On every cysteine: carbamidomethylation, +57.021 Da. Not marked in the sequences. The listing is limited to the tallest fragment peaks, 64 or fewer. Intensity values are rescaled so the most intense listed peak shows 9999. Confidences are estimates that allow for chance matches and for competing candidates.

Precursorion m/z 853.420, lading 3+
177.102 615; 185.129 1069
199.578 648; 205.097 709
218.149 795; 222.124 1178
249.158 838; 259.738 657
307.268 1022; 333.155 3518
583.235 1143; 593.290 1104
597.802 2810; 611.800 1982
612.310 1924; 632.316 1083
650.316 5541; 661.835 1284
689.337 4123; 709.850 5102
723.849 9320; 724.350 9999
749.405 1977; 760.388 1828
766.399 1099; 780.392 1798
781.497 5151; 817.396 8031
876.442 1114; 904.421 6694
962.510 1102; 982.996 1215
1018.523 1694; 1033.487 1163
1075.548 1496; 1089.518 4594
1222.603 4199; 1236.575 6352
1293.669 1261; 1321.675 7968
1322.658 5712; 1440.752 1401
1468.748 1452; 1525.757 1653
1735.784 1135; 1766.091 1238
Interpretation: FGQIFRPDNFVFGQSGAGNNWAK at M+1 - strong
PTMs: none
Calculated mass: 2556.2298 Da
Backbone bonds with an ion: 14 of 22
Neutral mass: 2557.238 Da (M+1 peak)
Order taken from the database: F1-G2, I4-R6, P7-N9, N19-W21, A22-K23
Ions assigned: [(177.10, "a2"), (205.10, "b2"), (218.15, "y2"), (333.16, "b3"), (611.80, "b10^2+"), (632.32, "y5"), (689.34, "y6"), (749.41, "b6"), (760.39, "y7"), (817.40, "y8"), (904.42, "y9"), (1075.55, "b9"), (1089.52, "y11"), (1222.60, "b10"), (1236.58, "y12"), (1293.67, "a11"), (1321.68, "b11"), (1440.75, "a12"), (1468.75, "b12"), (1525.76, "b13")]

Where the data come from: organism=Homo sapiens. Recorded for this sample: run type: fraction series; strain: MHCC97H; material: cells; health: hepatocellular carcinoma; method: Q Exactive, data-dependent LC-MS/MS; fraction: fraction 21. MS2 fragmentation method: HCD.